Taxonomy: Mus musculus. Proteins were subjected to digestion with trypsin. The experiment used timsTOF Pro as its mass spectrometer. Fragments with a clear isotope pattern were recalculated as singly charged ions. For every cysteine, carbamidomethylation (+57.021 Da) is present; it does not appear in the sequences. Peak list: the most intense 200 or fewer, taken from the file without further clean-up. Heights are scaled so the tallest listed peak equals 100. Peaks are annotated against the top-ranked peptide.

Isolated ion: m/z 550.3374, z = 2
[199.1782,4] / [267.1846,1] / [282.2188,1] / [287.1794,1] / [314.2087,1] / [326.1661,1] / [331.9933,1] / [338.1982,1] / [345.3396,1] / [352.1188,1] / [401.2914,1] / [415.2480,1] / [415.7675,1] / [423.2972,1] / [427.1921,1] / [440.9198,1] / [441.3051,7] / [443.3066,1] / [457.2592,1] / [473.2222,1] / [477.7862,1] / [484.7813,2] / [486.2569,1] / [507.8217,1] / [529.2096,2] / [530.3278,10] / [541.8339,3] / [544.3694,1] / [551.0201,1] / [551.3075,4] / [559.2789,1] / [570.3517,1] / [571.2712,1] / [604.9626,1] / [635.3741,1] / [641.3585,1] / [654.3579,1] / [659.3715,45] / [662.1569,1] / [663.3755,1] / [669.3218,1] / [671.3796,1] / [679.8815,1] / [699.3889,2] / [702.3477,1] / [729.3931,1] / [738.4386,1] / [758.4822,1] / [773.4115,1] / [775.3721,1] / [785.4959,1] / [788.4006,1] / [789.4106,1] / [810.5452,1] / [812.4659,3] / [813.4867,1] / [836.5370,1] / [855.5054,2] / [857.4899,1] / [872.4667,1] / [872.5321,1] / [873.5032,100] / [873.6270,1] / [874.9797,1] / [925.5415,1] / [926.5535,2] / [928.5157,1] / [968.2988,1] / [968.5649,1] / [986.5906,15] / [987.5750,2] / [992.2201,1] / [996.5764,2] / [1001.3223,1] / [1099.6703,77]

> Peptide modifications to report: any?
Yes, record hydroxyisobutyrylation on K3.

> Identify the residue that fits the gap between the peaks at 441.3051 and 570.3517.
The match is glutamate (E): gap 129.0466, residue mass 129.0426.

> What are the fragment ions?
401.2914: y3 +LIR | 530.3278: y4 +E | 659.3715: y5 +E | 873.5032: y6 +K(hib) | 986.5906: y7 +I | 441.3051: b3 +LIK(hib) | 570.3517: b4 +E | 699.3889: b5 +E | 812.4659: b6 +L | 641.3585: y5-H2O | 855.5054: y6-H2O | 968.5649: y7-H2O | 423.2972: b3-H2O | 199.1782: a2 | 541.8339: prec-NH3²⁺ | 1099.6703: prec | 473.2222: internal K(hib)EE

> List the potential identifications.
1. LIK(hib)EELIR - fairly high